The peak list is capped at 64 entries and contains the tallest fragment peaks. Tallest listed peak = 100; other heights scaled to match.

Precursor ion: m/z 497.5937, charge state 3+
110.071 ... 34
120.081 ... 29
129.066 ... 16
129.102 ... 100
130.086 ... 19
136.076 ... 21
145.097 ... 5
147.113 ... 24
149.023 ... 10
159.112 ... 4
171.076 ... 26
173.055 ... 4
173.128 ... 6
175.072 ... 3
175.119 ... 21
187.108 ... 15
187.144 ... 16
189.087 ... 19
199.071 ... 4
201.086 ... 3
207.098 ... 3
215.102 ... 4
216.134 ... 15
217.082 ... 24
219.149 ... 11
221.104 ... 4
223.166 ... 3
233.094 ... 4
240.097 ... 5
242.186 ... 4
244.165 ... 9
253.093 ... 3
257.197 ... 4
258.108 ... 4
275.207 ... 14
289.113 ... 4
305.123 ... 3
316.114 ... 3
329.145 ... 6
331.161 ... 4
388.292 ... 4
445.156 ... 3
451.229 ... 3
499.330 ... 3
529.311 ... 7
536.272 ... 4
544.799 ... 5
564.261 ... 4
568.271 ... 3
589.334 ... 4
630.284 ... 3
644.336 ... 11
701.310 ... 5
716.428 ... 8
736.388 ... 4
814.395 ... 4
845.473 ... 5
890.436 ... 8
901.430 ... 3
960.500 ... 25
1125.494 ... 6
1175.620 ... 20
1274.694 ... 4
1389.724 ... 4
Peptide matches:
* TDVSKDEAEQIKK (confidence 99%)
PTMs: none; Elemental formula: C62H107N17O25; Monoisotopic mass: 1489.7624 Da; Precursor error: -2.1 ppm; Matched intensity: 45%; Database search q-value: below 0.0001; From protein: Mitochondrial 60S ribosomal protein L7/L12,putative (G4LVG9); Protein positions: 157-169; Neutral mass: 1489.759 Da
Ion assignments: y1-H2O (129.102), y1-NH3 (130.086), y1 (147.113), a2 (189.087), b2-H2O (199.071), b2 (217.082), y2-H2O (257.197), y2 (275.207), internal DEA (316.114), internal AEQ (329.145), internal SKD (331.161), y3 (388.292), internal DEAE (445.156), y9++ (544.799), y6 (716.428), y7 (845.473), y8 (960.500), y10 (1175.620), y11 (1274.694), y12 (1389.724)

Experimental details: Taxonomy: Schistosoma mansoni. Recorded for this sample: material: male posterior third (back end); time: adult, 45 days after mouse infection; sex: male. Protein digestion was performed with trypsin.